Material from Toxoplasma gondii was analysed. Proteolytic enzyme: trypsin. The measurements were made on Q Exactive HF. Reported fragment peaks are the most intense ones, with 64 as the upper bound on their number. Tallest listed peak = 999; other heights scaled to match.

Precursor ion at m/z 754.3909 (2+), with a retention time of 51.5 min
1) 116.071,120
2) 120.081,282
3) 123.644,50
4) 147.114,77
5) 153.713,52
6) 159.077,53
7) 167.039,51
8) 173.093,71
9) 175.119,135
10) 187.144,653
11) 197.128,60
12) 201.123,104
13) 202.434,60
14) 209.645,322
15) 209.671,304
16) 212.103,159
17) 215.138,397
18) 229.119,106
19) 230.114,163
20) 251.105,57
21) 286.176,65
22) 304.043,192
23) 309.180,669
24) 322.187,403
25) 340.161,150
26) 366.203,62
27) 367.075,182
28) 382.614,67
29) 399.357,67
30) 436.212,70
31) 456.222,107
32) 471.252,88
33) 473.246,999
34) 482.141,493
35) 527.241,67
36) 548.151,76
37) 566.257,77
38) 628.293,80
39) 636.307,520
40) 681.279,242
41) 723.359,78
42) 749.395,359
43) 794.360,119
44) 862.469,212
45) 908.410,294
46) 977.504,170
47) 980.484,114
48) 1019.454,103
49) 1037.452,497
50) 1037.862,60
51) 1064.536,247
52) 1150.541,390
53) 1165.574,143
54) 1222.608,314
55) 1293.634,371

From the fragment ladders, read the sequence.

The precursor ion at m/z 754.3909 carries charge 2+, so its neutral mass is 1506.767 Da.

y series, C-terminal end first, starting from the mass of water plus a proton (19.018):
y1 175.119: +156.101 = R
y(n) 473.246: +298.127 = an unassigned stretch
y(n) 636.307: +163.061 = Y
y(n) 749.395: +113.088 = L/I
y(n) 862.469: +113.074 = L/I
y(n) 977.504: +115.035 = D
y(n) 1064.536: +87.032 = S
y(n) 1165.574: +101.038 = T
y(n) 1222.608: +57.034 = G
y(n) 1293.634: +71.026 = A
What is left from the last y ion to MH+: 214.14 = maybe L/I + T; order not shown

Start at 1.007 (a proton) and follow the b series from the N-terminus:
b2 215.138: +214.131 = maybe L/I + T; order not shown
b3 286.176: +71.038 = A

Partial sequence: [214.131 Da]AGTSDLLY[298.127 Da]R. Read L as L or I.

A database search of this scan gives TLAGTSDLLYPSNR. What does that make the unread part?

214.131 Da is TL, whose residues add up to 214.132.
298.127 Da is PSN, whose residues add up to 298.128.
The whole peptide comes to 1506.768 Da, against 1506.767 measured.

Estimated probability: 0.99
Peak identities: 159.077 is internal-GT, 175.119 is y(1), 187.144 is a(2), 197.128 is b(2)-H2O, 201.123 is internal-DL-CO, 215.138 is b(2), 229.119 is internal-DL, 286.176 is b(3), 456.222 is y(4)-NH3, 473.246 is y(4), 628.293 is b(7)-H2O, 636.307 is y(5), 749.395 is y(6), 862.469 is y(7), 977.504 is y(8), 1064.536 is y(9), 1165.574 is y(10), 1222.608 is y(11), 1293.634 is y(12)
Probable second peptide in the scan: AGTQIENIDEDFR (2+), giving 230.114 is b(3), 322.187 is y(2), 566.257 is y(4), 681.279 is y(5), 908.410 is y(7), 1037.452 is y(8), 1150.541 is y(9)